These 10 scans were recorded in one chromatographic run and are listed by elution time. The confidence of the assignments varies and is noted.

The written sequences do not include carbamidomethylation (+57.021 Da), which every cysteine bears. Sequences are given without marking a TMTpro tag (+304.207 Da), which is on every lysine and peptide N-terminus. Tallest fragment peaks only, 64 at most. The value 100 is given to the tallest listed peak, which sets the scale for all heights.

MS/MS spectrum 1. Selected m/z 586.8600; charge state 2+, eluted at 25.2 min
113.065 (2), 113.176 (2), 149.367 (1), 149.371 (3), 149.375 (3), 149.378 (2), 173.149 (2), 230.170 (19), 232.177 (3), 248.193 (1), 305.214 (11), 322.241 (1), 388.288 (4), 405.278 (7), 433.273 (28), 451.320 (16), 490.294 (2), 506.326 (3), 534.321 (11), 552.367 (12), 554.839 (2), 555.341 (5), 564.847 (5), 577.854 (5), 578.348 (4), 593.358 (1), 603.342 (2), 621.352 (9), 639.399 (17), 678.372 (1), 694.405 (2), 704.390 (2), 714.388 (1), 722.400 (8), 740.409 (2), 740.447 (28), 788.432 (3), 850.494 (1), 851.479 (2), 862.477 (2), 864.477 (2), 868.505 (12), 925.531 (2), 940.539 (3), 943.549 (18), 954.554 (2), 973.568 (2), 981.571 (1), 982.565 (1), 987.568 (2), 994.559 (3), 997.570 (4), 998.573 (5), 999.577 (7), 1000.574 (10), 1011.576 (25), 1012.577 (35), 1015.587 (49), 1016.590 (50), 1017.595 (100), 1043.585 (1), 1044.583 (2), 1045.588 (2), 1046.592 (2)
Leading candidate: no reliable match

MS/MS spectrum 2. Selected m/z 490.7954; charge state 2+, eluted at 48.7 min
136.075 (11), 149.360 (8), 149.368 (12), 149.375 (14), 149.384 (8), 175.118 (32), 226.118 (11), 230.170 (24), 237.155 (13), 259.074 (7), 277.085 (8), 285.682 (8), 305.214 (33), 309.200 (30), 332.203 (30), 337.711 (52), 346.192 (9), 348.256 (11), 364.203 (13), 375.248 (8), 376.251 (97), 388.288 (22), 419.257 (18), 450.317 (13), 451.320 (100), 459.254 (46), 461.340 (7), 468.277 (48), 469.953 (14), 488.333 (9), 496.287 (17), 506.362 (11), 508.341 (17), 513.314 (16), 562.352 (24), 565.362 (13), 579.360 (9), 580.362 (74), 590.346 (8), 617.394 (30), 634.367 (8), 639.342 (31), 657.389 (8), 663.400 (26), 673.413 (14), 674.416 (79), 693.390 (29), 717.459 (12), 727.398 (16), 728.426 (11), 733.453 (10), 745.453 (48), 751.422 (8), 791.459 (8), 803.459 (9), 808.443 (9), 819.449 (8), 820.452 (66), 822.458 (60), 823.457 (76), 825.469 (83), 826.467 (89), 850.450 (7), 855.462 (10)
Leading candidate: unassigned
Seems to contain ions of: ALQGAM[+15.9949]EK (3+), giving y1 451.320, y2 580.362, b3 617.394, b4 674.416, y3 727.398, b5 745.453, y5 855.462

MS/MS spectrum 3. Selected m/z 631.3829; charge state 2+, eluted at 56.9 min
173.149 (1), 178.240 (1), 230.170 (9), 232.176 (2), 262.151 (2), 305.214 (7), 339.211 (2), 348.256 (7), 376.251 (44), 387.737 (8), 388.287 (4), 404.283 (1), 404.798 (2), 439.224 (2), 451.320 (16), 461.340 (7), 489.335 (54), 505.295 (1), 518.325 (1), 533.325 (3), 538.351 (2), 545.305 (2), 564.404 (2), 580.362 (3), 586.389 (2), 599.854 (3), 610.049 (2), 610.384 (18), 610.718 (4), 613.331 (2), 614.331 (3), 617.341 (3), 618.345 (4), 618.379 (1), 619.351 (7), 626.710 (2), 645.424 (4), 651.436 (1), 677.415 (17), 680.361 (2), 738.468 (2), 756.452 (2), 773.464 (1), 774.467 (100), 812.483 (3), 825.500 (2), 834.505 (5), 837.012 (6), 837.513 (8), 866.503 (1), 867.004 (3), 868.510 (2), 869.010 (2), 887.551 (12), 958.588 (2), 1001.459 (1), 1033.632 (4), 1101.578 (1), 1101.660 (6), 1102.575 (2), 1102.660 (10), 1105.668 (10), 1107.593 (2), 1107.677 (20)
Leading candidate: unknown

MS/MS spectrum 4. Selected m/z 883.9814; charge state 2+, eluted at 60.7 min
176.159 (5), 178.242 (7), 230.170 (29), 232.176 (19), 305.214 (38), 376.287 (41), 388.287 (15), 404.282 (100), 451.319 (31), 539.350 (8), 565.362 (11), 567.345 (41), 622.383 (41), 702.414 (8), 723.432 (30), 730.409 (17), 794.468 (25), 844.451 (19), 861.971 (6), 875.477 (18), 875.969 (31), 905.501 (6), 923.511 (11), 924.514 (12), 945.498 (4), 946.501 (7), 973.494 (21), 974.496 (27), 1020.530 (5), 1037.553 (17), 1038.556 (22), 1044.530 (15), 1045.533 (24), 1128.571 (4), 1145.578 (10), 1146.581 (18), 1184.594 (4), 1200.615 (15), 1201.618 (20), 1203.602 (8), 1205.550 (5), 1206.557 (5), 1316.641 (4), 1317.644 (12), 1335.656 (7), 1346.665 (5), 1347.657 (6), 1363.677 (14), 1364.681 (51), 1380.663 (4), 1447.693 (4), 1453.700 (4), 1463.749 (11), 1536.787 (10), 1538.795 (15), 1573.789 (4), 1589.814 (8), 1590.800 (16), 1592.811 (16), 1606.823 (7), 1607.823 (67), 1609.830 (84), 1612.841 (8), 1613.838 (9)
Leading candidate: unassigned

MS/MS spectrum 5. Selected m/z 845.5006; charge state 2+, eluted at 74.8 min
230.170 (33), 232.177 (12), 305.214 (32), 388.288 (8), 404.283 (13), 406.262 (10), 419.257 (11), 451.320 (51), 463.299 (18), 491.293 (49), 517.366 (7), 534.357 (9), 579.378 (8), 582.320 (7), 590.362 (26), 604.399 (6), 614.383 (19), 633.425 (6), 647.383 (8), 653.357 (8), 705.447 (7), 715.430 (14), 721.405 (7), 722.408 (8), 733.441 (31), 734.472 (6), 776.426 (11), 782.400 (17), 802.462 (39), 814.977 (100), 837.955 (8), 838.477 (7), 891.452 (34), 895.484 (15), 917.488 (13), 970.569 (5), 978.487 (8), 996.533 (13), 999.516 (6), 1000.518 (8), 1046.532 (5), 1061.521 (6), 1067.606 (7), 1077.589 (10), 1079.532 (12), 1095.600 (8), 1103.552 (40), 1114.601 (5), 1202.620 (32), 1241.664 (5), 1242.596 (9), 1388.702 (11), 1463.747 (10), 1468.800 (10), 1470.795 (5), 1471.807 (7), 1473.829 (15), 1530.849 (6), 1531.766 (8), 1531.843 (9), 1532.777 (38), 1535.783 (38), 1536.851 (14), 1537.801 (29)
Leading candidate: not identified

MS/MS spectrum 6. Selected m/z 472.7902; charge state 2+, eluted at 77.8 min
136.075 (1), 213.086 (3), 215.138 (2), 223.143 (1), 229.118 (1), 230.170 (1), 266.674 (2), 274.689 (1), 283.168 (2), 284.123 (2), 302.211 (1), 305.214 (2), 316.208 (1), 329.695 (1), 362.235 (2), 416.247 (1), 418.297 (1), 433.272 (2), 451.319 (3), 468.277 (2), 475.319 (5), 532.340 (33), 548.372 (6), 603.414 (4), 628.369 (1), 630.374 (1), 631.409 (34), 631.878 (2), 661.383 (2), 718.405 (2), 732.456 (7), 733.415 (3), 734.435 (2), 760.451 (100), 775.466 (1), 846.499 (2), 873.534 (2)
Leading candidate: none found

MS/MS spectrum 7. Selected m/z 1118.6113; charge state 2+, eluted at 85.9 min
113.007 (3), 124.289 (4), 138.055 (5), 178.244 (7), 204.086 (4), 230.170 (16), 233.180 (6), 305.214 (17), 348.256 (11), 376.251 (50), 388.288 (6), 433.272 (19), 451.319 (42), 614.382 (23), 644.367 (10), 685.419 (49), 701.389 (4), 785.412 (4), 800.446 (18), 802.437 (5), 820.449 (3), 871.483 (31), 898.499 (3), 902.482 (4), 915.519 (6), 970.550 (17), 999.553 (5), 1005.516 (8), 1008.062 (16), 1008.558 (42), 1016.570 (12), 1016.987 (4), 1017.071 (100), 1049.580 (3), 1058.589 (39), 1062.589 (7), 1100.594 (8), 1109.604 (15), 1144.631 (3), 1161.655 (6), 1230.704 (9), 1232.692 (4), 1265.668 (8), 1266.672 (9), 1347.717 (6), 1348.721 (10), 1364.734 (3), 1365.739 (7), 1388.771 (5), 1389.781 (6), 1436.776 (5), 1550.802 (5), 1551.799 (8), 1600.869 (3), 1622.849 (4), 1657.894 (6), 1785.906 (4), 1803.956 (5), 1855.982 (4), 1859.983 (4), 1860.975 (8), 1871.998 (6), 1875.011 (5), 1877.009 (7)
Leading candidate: no confident match

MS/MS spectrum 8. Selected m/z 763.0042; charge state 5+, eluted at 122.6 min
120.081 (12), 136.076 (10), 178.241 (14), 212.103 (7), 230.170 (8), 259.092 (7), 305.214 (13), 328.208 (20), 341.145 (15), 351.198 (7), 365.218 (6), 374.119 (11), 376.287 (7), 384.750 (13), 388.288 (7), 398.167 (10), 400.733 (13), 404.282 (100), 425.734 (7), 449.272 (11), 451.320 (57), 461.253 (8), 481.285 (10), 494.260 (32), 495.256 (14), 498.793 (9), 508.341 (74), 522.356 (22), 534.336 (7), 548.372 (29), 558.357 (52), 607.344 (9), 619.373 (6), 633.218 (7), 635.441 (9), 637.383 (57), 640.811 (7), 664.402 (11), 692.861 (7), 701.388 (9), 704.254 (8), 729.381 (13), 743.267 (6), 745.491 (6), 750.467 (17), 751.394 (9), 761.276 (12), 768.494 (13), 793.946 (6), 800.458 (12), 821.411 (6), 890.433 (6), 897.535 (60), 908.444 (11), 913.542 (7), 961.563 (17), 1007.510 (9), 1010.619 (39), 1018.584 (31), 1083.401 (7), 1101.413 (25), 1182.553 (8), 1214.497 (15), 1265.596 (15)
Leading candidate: none found

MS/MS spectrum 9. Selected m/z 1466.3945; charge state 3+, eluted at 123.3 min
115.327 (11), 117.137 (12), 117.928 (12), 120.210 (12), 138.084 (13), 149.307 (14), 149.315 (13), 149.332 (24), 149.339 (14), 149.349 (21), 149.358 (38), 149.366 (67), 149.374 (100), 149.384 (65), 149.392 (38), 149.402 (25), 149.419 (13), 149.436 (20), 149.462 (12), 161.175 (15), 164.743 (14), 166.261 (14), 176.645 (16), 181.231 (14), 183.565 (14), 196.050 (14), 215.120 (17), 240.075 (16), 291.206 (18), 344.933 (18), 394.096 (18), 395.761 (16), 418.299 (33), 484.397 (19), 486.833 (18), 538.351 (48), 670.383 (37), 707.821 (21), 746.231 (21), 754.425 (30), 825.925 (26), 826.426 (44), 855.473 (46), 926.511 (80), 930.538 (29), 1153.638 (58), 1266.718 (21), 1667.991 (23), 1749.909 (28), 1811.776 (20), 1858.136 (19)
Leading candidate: no peptide assigned

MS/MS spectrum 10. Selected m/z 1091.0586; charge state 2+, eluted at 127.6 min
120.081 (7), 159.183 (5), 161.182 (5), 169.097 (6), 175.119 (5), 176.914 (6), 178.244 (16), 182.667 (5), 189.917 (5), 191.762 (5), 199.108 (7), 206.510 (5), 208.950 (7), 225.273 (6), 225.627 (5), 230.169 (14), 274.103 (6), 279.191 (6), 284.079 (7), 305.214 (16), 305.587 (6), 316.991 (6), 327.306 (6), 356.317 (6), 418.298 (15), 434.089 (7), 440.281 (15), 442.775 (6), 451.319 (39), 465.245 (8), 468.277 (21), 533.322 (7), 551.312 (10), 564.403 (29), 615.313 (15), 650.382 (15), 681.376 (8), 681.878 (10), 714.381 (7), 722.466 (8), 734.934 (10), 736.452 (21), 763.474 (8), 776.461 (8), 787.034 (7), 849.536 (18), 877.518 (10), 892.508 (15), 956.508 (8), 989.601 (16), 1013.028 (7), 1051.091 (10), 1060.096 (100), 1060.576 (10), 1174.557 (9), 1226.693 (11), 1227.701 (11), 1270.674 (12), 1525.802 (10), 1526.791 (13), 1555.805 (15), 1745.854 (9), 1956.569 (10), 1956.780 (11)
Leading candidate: no peptide assigned

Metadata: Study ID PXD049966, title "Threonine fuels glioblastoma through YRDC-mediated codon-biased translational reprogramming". Derived from Homo sapiens. The sample: strain: GSC456; material: glioblastoma stem cells; health: glioblastoma; fraction: 04. Digestion: trypsin. Mass spectrometer: Orbitrap Fusion Lumos. Fragmentation method: HCD.